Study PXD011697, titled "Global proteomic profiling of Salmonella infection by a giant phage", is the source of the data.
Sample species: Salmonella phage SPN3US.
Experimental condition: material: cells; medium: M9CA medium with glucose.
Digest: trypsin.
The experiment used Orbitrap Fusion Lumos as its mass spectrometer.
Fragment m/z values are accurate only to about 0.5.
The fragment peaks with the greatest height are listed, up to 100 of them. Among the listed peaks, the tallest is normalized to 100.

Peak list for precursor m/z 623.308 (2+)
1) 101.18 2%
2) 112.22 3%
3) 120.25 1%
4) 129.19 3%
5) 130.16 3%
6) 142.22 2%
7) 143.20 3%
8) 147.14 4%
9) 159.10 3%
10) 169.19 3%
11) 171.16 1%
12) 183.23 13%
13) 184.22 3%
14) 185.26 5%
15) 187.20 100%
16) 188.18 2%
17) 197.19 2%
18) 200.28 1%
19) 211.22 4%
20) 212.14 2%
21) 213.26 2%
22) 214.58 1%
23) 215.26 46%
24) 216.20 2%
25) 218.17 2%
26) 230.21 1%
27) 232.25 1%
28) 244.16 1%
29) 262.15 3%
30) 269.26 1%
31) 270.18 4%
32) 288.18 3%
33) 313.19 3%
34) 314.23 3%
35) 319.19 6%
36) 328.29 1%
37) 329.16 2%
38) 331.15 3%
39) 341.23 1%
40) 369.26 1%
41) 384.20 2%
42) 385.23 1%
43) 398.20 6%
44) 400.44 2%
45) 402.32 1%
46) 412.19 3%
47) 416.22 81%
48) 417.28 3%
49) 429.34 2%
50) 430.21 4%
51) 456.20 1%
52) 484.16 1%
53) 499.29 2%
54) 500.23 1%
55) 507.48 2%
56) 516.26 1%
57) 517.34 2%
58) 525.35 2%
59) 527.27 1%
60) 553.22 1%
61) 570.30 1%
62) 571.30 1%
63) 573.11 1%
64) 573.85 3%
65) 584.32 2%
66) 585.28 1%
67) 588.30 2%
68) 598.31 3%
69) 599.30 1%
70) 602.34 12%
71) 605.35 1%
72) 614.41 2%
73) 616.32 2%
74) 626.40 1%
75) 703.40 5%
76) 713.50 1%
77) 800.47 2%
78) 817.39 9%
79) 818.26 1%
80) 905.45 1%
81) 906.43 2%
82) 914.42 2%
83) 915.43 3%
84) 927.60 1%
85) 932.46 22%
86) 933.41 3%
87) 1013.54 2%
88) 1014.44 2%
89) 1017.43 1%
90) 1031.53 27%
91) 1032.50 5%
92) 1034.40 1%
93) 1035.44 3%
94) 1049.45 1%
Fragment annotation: 147.14 -> y1, 262.15 -> y2, 319.19 -> y3, 416.22 -> y4, 602.34 -> y5, 703.40 -> y6, 817.39 -> y7, 932.46 -> y8, 1031.53 -> y9, 215.26 -> b2, 314.23 -> b3, 129.19 -> y1-H2O, 130.16 -> y1-NH3, 398.20 -> y4-H2O, 915.43 -> y8-NH3, 1014.44 -> y9-NH3, 187.20 -> a2, 616.32 -> a6, 614.41 -> p-H2O²⁺, 159.10 -> immonium W, 417.28 -> y4 M+1, 818.26 -> y7 M+1, 933.41 -> y8 M+1, 1032.50 -> y9 M+1
First choice: TLVDNTWPGDK
Match confidence: secure, 99%
Modifications: none
Molecular formula: C55H84N14O19
Theoretical neutral mass: 1244.6037 Da
Bonds covered: 9 of 10
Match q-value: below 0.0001
Measured neutral mass: 1244.601 Da